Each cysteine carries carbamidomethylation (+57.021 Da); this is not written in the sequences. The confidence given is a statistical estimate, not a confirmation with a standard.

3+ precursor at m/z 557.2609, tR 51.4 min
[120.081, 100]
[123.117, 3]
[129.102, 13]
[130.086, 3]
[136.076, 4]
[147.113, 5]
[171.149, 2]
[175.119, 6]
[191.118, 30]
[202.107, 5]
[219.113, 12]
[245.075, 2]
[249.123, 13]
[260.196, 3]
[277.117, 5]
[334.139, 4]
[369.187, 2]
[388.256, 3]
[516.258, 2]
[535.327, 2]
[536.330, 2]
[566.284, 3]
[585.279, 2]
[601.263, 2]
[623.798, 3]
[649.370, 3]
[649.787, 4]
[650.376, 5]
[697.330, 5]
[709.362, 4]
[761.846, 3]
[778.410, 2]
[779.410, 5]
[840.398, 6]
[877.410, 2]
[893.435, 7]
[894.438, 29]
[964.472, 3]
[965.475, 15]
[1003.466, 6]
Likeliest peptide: FEFDKYMNEYKR, 99%
Modified residues: none
Formula: C77H108N18O22S
Mass error: +0.1 ppm
Share of listed intensity explained: 47%
Marked peaks: 175.119 (y1 +R); 709.362 (y5); 840.398 (y6 +M); 1003.466 (y7 +Y); 566.284 (y8^2 +K); 623.798 (y9^2 +D); 697.330 (y10^2 +F); 761.846 (y11^2 +E); 277.117 (b2 +FE); 249.123 (a2); 120.081 (immonium F); 136.076 (immonium Y)
Probable second peptide in the scan: FADENFQLK, charge 2, m/z 556.27; its peaks: 147.113 (y1); 219.113 (b2); 260.196 (y2); 334.139 (b3); 388.256 (y3); 535.327 (y4); 649.370 (y5); 778.410 (y6); 893.435 (y7); 964.472 (y8)

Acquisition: The sample analysed here came from Ectocarpus siliculosus. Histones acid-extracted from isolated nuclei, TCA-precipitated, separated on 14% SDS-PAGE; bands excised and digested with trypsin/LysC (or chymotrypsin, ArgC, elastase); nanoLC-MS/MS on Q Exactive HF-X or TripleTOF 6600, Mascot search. The digestion used trypsin. The peptide ions were fragmented by HCD; the mass spectrometer was Q Exactive HF-X.